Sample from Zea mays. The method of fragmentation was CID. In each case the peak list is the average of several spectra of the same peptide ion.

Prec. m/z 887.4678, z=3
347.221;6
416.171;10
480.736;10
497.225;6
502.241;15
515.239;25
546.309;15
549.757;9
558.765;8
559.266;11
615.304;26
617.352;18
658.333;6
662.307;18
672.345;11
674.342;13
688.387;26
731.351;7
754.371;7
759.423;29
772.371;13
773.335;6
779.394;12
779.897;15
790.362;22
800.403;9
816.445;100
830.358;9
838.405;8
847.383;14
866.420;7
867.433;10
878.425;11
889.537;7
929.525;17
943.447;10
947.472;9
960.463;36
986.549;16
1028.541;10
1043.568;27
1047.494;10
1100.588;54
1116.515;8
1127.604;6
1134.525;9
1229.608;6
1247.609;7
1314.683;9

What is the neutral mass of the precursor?
In daltons, 2659.382, from (m/z − 1.00728) × 3.

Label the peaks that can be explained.
816.445: y(9) | 1100.588: y(13) | 960.463: b(9) | 759.423: y(8) | 1043.568: y(12) | 688.387: y(7) | 515.239: b(5) | 790.362: b(7) | 662.307: b(6) | 617.352: y(6) | 929.525: y(10) | 986.549: y(11) | 847.383: b(8) | 416.171: b(4) | 1047.494: b(10) | 1314.683: y(15) | 1134.525: b(11) | 830.358: b(8)-NH3 | 1116.515: b(11)-H2O | 1247.609: b(12) | 347.221: y(3) | 773.335: b(7)-NH3 | 1229.608: b(12)-H2O | 497.225: b(5)-H2O

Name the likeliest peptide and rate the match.
QSAEVFQGISSLVDVGGGIGAAAQAISK (confident, 99%)

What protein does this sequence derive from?
O-methyltransferase ZRP4 (ZRP4, P47917), residues 193 to 220.

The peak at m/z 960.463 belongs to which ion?
For m/z 960.463, the assignment is b(9): the first 9 residues (QSAEVFQGI), charge 1+.